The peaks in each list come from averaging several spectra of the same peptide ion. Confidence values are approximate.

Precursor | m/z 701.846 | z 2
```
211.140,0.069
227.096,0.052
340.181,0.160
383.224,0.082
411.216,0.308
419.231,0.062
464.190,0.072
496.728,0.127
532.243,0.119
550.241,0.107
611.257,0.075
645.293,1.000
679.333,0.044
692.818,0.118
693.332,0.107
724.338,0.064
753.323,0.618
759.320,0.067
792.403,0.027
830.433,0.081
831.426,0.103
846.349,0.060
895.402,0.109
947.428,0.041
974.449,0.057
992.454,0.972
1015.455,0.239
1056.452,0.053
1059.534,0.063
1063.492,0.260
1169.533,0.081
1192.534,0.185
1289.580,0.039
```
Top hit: LPEAPGNLFDDSK (high, 99%)
Calculated monoisotopic mass: 1401.6776 Da
Explained intensity: 69%
Residues the ladder does not order: G6-N7, S12-K13
Peak annotations:
```
211.140,0.069 "b2"
227.096,0.052 "int(PE)"
340.181,0.160 "b3"
383.224,0.082 "a4"
411.216,0.308 "b4"
419.231,0.062 "n/a"
464.190,0.072 "y4"
496.728,0.127 "y9(2+)"
532.243,0.119 "y10(2+)"
550.241,0.107 "n/a"
611.257,0.075 "y5"
645.293,1.000 "y12(2+)"
679.333,0.044 "b7"
692.818,0.118 "n/a"
693.332,0.107 "n/a"
724.338,0.064 "y6"
753.323,0.618 "n/a"
759.320,0.067 "n/a"
792.403,0.027 "b8"
830.433,0.081 "n/a"
831.426,0.103 "n/a"
846.349,0.060 "n/a"
895.402,0.109 "y8"
947.428,0.041 "n/a"
974.449,0.057 "y9-18"
992.454,0.972 "y9"
1015.455,0.239 "n/a"
1056.452,0.053 "n/a"
1059.534,0.063 "n/a"
1063.492,0.260 "y10"
1169.533,0.081 "b11"
1192.534,0.185 "y11"
1289.580,0.039 "y12"
```

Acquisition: Organism(s): Zea mays. The fragmentation method was CID.